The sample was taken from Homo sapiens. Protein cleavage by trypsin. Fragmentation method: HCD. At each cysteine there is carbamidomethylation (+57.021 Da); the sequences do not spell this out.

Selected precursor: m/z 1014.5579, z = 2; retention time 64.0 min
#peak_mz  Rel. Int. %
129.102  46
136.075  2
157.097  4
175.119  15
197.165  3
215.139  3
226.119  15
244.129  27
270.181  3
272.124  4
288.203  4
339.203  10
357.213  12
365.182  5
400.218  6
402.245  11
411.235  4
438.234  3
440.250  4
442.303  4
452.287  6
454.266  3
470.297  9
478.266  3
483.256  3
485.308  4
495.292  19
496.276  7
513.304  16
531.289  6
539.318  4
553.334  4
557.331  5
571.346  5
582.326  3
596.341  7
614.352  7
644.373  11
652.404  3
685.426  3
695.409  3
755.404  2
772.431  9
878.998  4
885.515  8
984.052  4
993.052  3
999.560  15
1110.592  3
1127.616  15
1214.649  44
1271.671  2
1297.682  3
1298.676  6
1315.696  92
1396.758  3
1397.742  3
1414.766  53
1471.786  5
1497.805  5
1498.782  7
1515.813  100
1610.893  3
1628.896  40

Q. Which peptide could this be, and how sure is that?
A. (carb)-LDKLTVTSQNLQLENLR (prob. 0.99)

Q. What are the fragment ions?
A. y1 +R at 175.119 | y2 +L at 288.203 | y3 +N at 402.245 | y4 +E at 531.289 | y5 +L at 644.373 | y6 +Q at 772.431 | y7 +L at 885.515 | y8 +N at 999.560 | y9 +Q at 1127.616 | y10 +S at 1214.649 | y11 +T at 1315.696 | y12 +V at 1414.766 | y13 +T at 1515.813 | y14 +L at 1628.896 | y15 2+ +K at 878.998 | b1 +(carb)-L at 157.097 | b2 +D at 272.124 | b3 +K at 400.218 | b4 +L at 513.304 | b5 +T at 614.352 | y6-NH3 at 755.404 | y9-NH3 at 1110.592 | y11-H2O at 1297.682 | y11-NH3 at 1298.676 | y12-H2O at 1396.758 | y12-NH3 at 1397.742 | y13-NH3 at 1498.782 | y14-H2O at 1610.893 | b4-H2O at 495.292 | b4-NH3 at 496.276 | b5-H2O at 596.341 | b6-H2O at 695.409 | a1 at 129.102 | a2 at 244.129 | a4 at 485.308 | LT internal at 215.139 | DKL internal at 357.213 | KLTV internal at 442.303

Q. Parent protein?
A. HLA class II histocompatibility antigen gamma chain (CD74, P04233), residues 78 to 94.

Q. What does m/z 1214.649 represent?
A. Assignment for m/z 1214.649: y10, i.e. the last 10 residues (SQNLQLENLR), charge 1+.

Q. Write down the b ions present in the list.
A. b1, b2, b3, b4 and b5.

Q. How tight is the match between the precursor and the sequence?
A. Taking 1014.5578 as the calculated m/z, the error equals +0.1 ppm.